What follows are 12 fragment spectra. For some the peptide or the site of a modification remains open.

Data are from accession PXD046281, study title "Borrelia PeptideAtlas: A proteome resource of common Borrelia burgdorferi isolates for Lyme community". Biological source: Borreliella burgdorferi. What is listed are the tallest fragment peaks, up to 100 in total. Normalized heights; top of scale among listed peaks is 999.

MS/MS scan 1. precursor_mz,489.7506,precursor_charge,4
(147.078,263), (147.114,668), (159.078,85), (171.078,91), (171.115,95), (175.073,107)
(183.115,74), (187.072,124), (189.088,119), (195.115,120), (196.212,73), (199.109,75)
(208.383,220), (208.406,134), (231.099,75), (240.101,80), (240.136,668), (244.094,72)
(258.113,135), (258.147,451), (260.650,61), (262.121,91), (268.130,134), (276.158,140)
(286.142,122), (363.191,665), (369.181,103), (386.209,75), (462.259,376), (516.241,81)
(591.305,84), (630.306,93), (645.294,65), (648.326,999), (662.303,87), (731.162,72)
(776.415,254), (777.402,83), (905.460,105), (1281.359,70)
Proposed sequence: not identified

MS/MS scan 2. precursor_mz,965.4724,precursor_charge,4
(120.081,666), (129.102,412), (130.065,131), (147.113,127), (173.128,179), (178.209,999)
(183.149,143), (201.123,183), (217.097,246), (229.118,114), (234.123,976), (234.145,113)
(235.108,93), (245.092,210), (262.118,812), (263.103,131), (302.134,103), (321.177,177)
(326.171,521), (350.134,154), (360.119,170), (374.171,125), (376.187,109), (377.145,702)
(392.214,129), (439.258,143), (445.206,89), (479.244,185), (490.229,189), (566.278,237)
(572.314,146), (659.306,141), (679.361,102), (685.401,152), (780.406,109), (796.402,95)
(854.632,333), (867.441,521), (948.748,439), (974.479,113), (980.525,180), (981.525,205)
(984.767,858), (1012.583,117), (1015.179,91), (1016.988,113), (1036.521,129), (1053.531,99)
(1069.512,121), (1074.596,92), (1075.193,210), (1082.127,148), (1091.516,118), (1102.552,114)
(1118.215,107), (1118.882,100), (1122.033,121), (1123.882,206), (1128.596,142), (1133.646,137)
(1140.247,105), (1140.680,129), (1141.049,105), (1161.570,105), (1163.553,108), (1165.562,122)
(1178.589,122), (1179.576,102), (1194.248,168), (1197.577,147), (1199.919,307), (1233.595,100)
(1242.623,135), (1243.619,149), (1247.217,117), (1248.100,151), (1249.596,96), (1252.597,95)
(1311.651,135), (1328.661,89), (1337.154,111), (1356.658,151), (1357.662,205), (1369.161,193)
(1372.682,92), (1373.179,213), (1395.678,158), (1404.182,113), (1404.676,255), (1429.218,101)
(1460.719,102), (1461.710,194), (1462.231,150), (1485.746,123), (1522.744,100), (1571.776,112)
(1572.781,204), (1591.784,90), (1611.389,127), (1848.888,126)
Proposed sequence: NFDLFDSVIADKVNVM[Oxidation]GQFESKN[Deamidated]DFISTLSSASSK via the M+1 peak
Match probability: 0.85
Molecular formula: C169H261N41O60S
Calculated monoisotopic mass: 3856.8353 Da
Share of listed intensity explained: 40%
Bond coverage: 19 of 34
Ions assigned: immonium F (120.081), y1-H2O (129.102), y1 (147.113), a2 (234.123), y2 (234.145), b2-NH3 (245.092), b2 (262.118), int(DSV) (302.134), y3 (321.177), int(FDS) (350.134), b3-NH3 (360.119), int(FDL) (376.187), b3 (377.145), y4 (392.214), y5 (479.244), b4 (490.229), y6 (566.278), y7 (679.361), y8 (780.406), y9 (867.441), y10 (980.525), y10 13C (981.525), y12 (1242.623), y12 13C (1243.619), y26^2+ (1404.182), y26^2+ 13C (1404.676), y27^2+ (1460.719), y14 (1485.746), y15 (1572.781), y17 (1848.888)

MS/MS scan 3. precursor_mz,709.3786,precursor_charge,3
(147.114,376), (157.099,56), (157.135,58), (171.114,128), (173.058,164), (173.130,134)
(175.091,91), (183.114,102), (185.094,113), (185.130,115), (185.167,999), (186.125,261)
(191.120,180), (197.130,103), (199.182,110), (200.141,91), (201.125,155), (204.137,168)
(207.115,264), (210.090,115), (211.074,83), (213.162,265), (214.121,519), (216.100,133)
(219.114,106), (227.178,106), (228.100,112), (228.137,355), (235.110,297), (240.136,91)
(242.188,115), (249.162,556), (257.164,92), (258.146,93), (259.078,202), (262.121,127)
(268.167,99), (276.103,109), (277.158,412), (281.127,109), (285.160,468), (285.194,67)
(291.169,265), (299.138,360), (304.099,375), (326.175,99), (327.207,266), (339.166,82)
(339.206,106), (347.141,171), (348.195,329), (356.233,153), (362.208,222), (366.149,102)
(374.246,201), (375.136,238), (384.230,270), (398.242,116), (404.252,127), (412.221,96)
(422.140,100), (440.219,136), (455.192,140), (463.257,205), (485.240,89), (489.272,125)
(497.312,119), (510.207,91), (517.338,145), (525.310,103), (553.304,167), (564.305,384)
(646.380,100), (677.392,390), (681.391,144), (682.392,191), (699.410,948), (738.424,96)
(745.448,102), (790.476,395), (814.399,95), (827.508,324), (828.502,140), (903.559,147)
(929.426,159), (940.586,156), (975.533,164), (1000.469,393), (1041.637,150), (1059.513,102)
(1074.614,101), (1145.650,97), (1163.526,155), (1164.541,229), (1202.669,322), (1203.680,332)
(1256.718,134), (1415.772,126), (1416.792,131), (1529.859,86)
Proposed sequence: N[Deamidated]GMAYIAFNTTIKPLDNLK via the M+1 peak
Match probability: 0.90
Other candidates: N[Deamidated]GMAYIAFN[Deamidated]TTIKPLDNLK 0.10
Molecular formula: C96H153N23O29S
Calculated monoisotopic mass: 2124.0925 Da
Share of listed intensity explained: 19%
Bond coverage: 10 of 18
Ions assigned, taking the likeliest candidate: y1 (147.114), b2 (173.058), y2-H2O (242.188), a3 (276.103), b3 (304.099), a4 (347.141), y3-H2O (356.233), y3 (374.246), b4 (375.136), y4 (489.272), y6 (699.410), y7 (827.508), y7 13C (828.502), y8 (940.586), y9 (1041.637)

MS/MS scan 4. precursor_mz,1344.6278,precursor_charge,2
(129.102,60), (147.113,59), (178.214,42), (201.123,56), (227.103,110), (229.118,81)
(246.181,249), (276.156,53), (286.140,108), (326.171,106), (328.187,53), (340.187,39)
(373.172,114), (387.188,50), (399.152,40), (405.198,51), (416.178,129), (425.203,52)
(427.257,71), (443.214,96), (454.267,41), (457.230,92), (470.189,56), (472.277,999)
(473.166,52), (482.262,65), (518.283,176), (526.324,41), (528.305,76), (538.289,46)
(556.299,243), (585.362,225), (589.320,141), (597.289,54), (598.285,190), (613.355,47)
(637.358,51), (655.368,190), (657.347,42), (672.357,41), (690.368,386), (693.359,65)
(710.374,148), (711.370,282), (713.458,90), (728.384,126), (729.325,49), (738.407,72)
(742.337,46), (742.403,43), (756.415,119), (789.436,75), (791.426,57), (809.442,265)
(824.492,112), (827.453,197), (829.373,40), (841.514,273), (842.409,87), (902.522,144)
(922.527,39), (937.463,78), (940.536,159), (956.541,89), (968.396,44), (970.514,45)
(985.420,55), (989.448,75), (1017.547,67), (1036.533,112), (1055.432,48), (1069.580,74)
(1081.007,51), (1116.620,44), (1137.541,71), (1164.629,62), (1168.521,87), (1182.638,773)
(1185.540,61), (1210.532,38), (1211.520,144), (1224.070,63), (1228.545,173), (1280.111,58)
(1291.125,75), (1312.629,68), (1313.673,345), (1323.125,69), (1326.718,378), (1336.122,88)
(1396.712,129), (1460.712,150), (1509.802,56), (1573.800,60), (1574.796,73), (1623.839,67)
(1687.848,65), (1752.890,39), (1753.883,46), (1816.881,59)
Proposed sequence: [Acetyl]-SLGDLNN[Deamidated]DENLM[Oxidation]MPEDQKLPEVK
Match probability: 0.45
Other candidates: [Acetyl]-SLGDLN[Deamidated]NDENLM[Oxidation]MPEDQKLPEVK 0.40
Ions assigned, taking the likeliest candidate: y1-H2O (129.102), y1 (147.113), y2 (246.181), int(LGD) (286.140), int(PEV) (326.171), int(LPE) (340.187), y4-H2O (454.267), int(PEDQ) (470.189), y4 (472.277), int(MPED) (473.166), y5 (585.362), int(PEDQK) (598.285), y11^2+ (657.347), int(PEDQKL) (711.370), y6 (713.458), y7-NH3 (824.492), y7 (841.514), y8 (956.541), y18^2+ (1081.007), y19^2+ (1137.541), y10-H2O (1164.629), y10 (1182.638), b11-H2O (1210.532), b11-NH3 (1211.520), b11 (1228.545), y22^2+ (1280.111), p-CH4SO^2+ (1312.629), y11 (1313.673), p-NH3^2+ (1336.122), y12-CH4SO (1396.712), y12 (1460.712), y13-CH4SO (1509.802), y13 (1573.800), y13 13C (1574.796), y14-CH4SO (1623.839), y14 (1687.848), y15-CH4SO (1752.890), y15-CH4SO 13C (1753.883), y15 (1816.881)

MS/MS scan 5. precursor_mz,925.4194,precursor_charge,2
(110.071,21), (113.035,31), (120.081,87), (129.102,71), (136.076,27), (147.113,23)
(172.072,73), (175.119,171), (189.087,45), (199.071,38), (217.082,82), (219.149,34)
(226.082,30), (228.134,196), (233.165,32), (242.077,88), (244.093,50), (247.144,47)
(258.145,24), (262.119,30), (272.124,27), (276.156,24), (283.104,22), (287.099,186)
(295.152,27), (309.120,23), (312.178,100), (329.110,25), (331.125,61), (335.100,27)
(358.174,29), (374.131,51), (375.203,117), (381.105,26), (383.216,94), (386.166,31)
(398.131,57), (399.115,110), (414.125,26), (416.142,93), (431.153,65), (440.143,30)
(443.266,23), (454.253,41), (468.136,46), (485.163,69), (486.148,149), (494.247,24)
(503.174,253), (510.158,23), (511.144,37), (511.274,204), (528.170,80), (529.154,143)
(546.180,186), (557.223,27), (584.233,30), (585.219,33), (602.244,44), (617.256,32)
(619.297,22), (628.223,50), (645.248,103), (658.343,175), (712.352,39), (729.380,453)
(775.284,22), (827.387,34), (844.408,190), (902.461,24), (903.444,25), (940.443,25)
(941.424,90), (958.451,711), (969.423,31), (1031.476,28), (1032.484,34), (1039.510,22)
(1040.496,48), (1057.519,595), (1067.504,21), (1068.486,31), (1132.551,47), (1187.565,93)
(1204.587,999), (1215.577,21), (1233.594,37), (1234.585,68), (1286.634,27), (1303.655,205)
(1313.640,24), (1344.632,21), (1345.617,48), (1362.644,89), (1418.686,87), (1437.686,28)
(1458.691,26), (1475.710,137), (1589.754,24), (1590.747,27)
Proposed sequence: no peptide assigned

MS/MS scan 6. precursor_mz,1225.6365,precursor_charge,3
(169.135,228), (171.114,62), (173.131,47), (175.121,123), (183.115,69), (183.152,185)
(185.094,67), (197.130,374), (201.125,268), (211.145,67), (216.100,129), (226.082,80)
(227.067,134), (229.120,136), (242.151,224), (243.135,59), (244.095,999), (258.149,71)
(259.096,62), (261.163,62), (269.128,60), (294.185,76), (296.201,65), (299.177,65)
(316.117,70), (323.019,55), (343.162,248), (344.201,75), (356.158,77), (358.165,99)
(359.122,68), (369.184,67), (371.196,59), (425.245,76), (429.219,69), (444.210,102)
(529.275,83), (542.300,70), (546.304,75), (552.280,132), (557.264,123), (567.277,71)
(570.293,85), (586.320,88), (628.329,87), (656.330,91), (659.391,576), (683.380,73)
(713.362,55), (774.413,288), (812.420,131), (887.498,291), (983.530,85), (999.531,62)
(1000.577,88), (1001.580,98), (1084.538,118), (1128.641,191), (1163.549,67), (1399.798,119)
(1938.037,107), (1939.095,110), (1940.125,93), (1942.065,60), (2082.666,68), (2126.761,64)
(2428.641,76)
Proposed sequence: unknown

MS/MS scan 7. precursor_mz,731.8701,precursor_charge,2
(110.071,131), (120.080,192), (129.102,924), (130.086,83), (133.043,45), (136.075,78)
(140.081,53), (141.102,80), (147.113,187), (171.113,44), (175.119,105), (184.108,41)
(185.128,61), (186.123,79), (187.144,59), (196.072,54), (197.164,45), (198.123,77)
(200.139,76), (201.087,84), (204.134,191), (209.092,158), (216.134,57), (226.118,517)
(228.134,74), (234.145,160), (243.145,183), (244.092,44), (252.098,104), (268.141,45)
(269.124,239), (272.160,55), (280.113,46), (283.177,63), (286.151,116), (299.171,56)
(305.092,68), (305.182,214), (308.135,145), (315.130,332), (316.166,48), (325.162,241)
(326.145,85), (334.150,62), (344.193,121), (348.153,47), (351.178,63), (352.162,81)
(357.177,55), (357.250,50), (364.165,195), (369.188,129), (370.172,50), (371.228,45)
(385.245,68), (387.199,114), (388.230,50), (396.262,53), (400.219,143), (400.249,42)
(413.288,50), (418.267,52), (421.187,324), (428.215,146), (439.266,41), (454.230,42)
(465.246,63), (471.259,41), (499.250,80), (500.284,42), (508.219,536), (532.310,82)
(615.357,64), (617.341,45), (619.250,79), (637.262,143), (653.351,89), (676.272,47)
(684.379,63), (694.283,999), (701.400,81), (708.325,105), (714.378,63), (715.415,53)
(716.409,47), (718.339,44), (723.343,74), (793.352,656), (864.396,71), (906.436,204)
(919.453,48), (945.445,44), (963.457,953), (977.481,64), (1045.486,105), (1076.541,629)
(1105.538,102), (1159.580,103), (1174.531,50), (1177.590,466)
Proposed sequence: [Acetyl]-N[Deamidated]KTLGLVGESGC[Carbamidomethyl]GK
Match probability: 0.80
Other candidates: [Acetyl]-NKTLGLVGESGC[Carbamidomethyl]GK via the M+1 peak 0.10
Ions assigned, taking the likeliest candidate: y1-H2O (129.102), y1-NH3 (130.086), immonium C(cam) (133.043), y1 (147.113), int(LG) (171.113), y2-H2O (186.123), y2 (204.134), int(TLG) (272.160), int(SGC[Carbamidomethyl]) (305.092), y3 (364.165), int(TLGL) (385.245), y4 (421.187), y5 (508.219), y6-H2O (619.250), y6 (637.262), y13^2+ (653.351), y7-H2O (676.272), y7 (694.283), y8 (793.352), y9 (906.436), y10-H2O (945.445), y10 (963.457), y11 (1076.541), y12-H2O (1159.580), y12 (1177.590)

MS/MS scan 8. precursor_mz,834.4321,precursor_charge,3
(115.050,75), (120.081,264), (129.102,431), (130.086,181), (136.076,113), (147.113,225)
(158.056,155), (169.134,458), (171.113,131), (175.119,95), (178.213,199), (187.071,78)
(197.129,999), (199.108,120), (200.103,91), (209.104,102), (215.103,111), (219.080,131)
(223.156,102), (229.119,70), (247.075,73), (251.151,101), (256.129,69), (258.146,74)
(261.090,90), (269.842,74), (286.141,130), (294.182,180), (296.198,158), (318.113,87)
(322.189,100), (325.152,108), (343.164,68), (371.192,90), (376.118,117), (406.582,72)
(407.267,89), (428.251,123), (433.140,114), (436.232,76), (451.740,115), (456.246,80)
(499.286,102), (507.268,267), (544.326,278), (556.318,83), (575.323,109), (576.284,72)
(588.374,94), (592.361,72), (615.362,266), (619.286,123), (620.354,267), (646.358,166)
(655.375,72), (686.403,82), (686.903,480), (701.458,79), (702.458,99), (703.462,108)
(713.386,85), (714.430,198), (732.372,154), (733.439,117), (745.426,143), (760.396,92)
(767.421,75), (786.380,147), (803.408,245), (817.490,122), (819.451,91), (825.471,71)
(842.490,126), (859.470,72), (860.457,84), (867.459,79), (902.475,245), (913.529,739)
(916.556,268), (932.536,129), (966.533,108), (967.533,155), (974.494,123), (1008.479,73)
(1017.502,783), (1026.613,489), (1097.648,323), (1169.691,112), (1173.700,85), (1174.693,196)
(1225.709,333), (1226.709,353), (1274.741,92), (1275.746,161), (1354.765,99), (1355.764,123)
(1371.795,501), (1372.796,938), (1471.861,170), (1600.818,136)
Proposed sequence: [Acetyl]-NFKDALAVDMEGAAIAQVAHIFK
Match probability: 0.99
Molecular formula: C113H177N29O33S
Calculated monoisotopic mass: 2500.2784 Da
Share of listed intensity explained: 32%
Bond coverage: 12 of 22
Ions assigned: immonium F (120.081), y1-H2O (129.102), y1-NH3 (130.086), y1 (147.113), int(GAA) (200.103), int(AVD) (286.141), y2 (294.182), int(MEG) (318.113), int(AHI) (322.189), int(DALA) (371.192), int(DME) (376.118), y3 (407.267), int(KDAL) (428.251), int(DMEG) (433.140), int(QVAH) (436.232), y4 (544.326), y5 (615.362), y6 (714.430), b15-NH3^2+ (786.380), y7-NH3 (825.471), y7 (842.490), y8 (913.529), y9 (1026.613), y10 (1097.648), y12 (1225.709), y12 13C (1226.709), y15 (1600.818)

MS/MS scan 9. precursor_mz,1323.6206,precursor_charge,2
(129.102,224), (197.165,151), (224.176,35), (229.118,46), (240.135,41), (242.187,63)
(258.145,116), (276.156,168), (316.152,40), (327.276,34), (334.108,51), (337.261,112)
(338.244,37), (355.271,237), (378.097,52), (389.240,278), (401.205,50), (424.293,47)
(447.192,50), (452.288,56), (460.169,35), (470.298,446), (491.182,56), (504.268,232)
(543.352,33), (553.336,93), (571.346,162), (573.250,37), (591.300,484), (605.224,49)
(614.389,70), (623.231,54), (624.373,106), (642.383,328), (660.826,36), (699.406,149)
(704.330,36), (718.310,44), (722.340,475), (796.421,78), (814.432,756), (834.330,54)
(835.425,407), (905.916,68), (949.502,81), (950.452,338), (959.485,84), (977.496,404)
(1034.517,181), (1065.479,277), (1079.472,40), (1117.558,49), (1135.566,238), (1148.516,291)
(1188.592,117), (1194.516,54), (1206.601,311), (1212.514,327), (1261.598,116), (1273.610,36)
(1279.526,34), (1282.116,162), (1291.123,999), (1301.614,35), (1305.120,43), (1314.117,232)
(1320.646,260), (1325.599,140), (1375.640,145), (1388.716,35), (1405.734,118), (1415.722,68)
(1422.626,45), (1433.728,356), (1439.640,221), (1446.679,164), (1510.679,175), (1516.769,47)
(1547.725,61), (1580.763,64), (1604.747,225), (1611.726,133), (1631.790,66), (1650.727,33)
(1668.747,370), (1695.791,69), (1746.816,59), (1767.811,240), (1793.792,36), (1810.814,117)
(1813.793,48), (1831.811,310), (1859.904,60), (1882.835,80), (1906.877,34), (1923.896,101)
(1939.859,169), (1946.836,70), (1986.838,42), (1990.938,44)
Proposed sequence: KLIDTAGDYGTANIM[Oxidation]DDIMSDLEK via the M+1 peak
Match probability: 0.99
Molecular formula: C111H181N27O43S2
Calculated monoisotopic mass: 2644.2248 Da
Share of listed intensity explained: 94%
Bond coverage: 21 of 23
Ions assigned: y1-H2O (129.102), b2-H2O (224.176), int(ID) (229.118), b2 (242.187), y2-H2O (258.145), y2 (276.156), int(SDL) (316.152), a3 (327.276), int(MSD) (334.108), b3-H2O (337.261), b3-NH3 (338.244), b3 (355.271), int(M[Oxidation]DD) (378.097), y3 (389.240), int(IDTA) (401.205), int(DIMS) (447.192), b4-H2O (452.288), b4 (470.298), int(IM[Oxidation]DD) (491.182), y4 (504.268), a5 (543.352), b5-H2O (553.336), b5 (571.346), y5 (591.300), a6 (614.389), b6-H2O (624.373), b6 (642.383), b13^2+ (660.826), b7 (699.406), y6-H2O (704.330), y6 (722.340), b8-H2O (796.421), b8 (814.432), y7 (835.425), b17^2+ (905.916), a9 (949.502), y8 (950.452), b9-H2O (959.485), b9 (977.496), b10 (1034.517), y9 (1065.479), y20-H2O^2+ (1079.472), b11-H2O (1117.558), b11 (1135.566), y10-CH4SO (1148.516), b12-H2O (1188.592), b12 (1206.601), y10 (1212.514), y11-CH4SO (1261.598), p-CH4SO^2+ (1291.123), p-H2O^2+ (1314.117), b13 (1320.646), y11 (1325.599), y12-CH4SO (1375.640), a14 (1405.734), b14-H2O (1415.722), y12-NH3 (1422.626), b14 (1433.728), y12 (1439.640), y13-CH4SO (1446.679), y13 (1510.679), b15-CH4SO (1516.769), y14-CH4SO (1547.725), b15 (1580.763), y15-CH4SO (1604.747), y14 (1611.726), b16-CH4SO (1631.790), y15-H2O (1650.727), y15 (1668.747), b16 (1695.791), b17-CH4SO (1746.816), y16-CH4SO (1767.811), b17-NH3 (1793.792), b17 (1810.814), y16-H2O (1813.793), y16 (1831.811), b18-CH4SO (1859.904), y17-CH4SO (1882.835), b18-NH3 (1906.877), b18 (1923.896), y18-CH4SO (1939.859), y17 (1946.836), y18-NH3 (1986.838), b19-CH4SO (1990.938)

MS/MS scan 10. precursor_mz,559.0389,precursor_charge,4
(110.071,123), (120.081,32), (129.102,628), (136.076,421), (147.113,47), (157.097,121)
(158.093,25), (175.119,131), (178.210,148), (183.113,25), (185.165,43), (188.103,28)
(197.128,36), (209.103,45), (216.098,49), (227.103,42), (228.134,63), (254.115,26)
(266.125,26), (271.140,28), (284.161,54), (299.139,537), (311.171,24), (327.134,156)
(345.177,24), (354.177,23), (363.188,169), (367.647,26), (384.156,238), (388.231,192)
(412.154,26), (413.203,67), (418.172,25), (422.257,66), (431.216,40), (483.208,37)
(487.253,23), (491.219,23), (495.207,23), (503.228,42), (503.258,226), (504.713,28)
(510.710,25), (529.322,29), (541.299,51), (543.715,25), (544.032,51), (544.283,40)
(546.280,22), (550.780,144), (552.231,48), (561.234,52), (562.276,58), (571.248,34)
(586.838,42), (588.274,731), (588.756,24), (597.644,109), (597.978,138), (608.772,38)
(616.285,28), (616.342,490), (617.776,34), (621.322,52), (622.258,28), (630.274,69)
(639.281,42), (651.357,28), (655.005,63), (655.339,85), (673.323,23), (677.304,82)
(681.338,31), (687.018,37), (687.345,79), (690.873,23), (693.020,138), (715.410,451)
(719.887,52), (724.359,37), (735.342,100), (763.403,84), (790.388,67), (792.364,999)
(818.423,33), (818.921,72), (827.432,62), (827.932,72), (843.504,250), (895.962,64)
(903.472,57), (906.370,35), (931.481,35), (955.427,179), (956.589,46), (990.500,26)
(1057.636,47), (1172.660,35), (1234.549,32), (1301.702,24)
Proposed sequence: [Acetyl]-LNTAHQSHEDTIKVIDNVR via the M+1 peak
Match probability: 0.45
Other candidates: [Acetyl]-LN[Deamidated]TAHQSHEDTIKVIDNVR 0.40
Ions assigned, taking the likeliest candidate: immonium H (110.071), y1-NH3 (158.093), y1 (175.119), b6^2+ (354.177), y3 (388.231), y7^2+ (422.257), y4 (503.258), y9^2+ (529.322), y10^2+ (586.838), y15^3+ (597.644), y15^3+ 13C (597.978), y5 (616.342), y16^3+ (621.322), b11-NH3^2+ (630.274), y11^2+ (651.357), y17^3+ (655.005), y17^3+ 13C (655.339), y18^3+ (693.020), y6 (715.410), y12^2+ (719.887), y13^2+ (763.403), y14-H2O^2+ (818.423), y14-NH3^2+ (818.921), y14^2+ (827.432), y14^2+ 13C (827.932), y7 (843.504), y15^2+ (895.962), y16^2+ (931.481), y8 (956.589), y9 (1057.636), y10 (1172.660), y11 (1301.702)

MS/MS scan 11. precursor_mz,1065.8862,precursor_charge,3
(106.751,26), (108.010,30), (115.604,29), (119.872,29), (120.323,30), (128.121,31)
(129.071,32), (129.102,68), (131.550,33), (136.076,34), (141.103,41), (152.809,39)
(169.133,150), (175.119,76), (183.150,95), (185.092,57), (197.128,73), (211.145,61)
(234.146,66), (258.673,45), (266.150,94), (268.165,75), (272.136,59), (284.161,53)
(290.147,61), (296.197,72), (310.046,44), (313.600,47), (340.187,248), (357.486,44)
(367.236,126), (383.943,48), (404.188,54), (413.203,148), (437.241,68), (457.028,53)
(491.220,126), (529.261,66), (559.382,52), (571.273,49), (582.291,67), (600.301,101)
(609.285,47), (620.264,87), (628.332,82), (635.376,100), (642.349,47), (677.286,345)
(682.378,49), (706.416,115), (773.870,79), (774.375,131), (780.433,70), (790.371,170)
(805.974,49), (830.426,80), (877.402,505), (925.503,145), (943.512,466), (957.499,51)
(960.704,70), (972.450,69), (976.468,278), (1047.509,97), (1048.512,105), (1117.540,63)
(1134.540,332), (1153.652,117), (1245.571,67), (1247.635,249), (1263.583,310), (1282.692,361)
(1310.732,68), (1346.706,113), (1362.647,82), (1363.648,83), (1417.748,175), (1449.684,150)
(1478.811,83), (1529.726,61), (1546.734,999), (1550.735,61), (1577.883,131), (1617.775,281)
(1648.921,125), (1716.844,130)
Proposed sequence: DKGLDVTTLPLEPVVAPSVESAVSLGESNN[Deamidated]R via the M+1 peak
Match probability: 0.85
Other candidates: DKGLDVTTLPLEPVVAPSVESAVSLGESN[Deamidated]NR via the M+1 peak 0.10
Molecular formula: C137H228N36O51
Calculated monoisotopic mass: 3193.6354 Da
Share of listed intensity explained: 77%
Bond coverage: 23 of 30
Ions assigned, taking the likeliest candidate: int(PV-CO) (169.133), y1 (175.119), int(LP-CO) (183.150), int(PS) (185.092), int(PV) (197.128), int(LP) (211.145), int(PSV-H2O) (266.150), int(VAP) (268.165), y2-H2O (272.136), int(PSV) (284.161), y2 (290.147), int(PVV) (296.197), int(PLE) (340.187), int(PVVA) (367.236), y3 (404.188), int(PSVE) (413.203), int(PLEP) (437.241), y4 (491.220), b5 (529.261), int(PSVESA) (571.273), y5 (620.264), b6 (628.332), int(PLEPVV) (635.376), y6 (677.286), y15^2+ (773.870), y15^2+ 13C (774.375), b15-H2O^2+ (780.433), y7 (790.371), b8 (830.426), y8 (877.402), b9-H2O (925.503), b9 (943.512), y9 (976.468), y10 (1047.509), y10 13C (1048.512), y11 (1134.540), b11 (1153.652), y12-H2O (1245.571), y12 (1263.583), b12 (1282.692), y13 (1362.647), y13 13C (1363.648), y14 (1449.684), b14 (1478.811), y15 (1546.734), b15 (1577.883), y16 (1617.775), b16 (1648.921), y17 (1716.844)

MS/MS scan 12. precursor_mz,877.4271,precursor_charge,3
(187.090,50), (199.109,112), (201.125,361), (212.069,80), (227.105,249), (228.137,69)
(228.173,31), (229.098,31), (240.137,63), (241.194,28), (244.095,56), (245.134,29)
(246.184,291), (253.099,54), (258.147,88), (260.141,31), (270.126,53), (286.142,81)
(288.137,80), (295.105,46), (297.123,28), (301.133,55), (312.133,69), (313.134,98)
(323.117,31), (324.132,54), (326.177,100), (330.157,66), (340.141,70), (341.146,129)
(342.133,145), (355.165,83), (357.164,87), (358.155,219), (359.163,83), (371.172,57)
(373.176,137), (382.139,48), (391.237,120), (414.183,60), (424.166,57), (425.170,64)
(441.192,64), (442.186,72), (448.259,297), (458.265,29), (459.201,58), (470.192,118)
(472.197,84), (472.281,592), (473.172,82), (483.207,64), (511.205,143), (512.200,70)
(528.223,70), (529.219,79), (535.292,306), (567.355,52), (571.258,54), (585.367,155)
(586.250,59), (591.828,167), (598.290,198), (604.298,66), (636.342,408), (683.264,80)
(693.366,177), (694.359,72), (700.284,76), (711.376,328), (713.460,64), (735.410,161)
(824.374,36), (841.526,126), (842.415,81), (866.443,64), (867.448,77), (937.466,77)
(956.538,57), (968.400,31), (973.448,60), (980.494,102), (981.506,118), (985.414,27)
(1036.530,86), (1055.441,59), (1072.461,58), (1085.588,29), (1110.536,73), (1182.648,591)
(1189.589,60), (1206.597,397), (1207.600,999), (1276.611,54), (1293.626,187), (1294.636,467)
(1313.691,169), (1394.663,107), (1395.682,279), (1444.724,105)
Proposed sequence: unidentified